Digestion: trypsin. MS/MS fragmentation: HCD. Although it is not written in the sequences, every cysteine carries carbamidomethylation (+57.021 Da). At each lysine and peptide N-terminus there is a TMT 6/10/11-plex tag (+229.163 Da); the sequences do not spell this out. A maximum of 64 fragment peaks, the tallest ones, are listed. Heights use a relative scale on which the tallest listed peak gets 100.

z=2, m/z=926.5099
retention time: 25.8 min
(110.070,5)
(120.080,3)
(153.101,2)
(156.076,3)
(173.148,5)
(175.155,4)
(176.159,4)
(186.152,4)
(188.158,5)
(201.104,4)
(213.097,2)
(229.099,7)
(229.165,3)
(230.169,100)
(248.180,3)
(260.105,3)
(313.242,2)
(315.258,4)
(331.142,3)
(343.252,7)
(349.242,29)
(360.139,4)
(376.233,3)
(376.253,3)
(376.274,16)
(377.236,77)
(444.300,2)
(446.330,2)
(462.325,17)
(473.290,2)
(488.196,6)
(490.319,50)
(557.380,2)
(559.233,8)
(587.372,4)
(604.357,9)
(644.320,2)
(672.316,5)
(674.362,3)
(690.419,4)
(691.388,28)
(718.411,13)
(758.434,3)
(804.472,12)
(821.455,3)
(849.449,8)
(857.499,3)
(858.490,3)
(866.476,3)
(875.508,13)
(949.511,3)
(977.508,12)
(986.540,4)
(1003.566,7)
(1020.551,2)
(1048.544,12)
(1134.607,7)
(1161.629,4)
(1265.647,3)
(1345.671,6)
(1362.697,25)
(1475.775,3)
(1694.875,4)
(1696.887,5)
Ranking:
- FLPMMQAISNNK [confident, 99%]
PTMs: only the fixed ones
Chemical formula: C77[13C]8H140N18[15N]2O21S2
Mass error: -5.4 ppm
Explained intensity: 87%
Backbone bonds with an ion: 11 of 11
Precursor neutral mass: 1851.005 Da
Residues the ladder does not order: none
Labelled peaks:
- 120.08: immonium F
- 201.10: int PM-CO
- 229.10: int PM
- 230.17: tag ion
- 260.11: int MQ
- 331.14: int MQA
- 349.24: a1+
- 360.14: int PMM
- 376.27: y1+
- 377.24: b1+
- 462.33: a2+
- 473.29: y2-NH3+
- 488.20: int PMMQ
- 490.32: b2+
- 559.23: int PMMQA
- 587.37: b3+
- 604.36: y3+
- 672.32: int PMMQAI
- 674.36: y4-NH3+
- 690.42: a4+
- 691.39: y4+
- 718.41: b4+
- 804.47: y5+
- 821.46: a5+
- 849.45: b5+
- 857.50: y6-H2O+
- 858.49: y6-NH3+
- 875.51: y6+
- 949.51: a6+
- 977.51: b6+
- 986.54: y7-NH3+
- 1003.57: y7+
- 1020.55: a7+
- 1048.54: b7+
- 1134.61: y8+
- 1161.63: b8+
- 1265.65: y9+
- 1345.67: b10-NH3+
- 1362.70: b10+
- 1475.78: y11+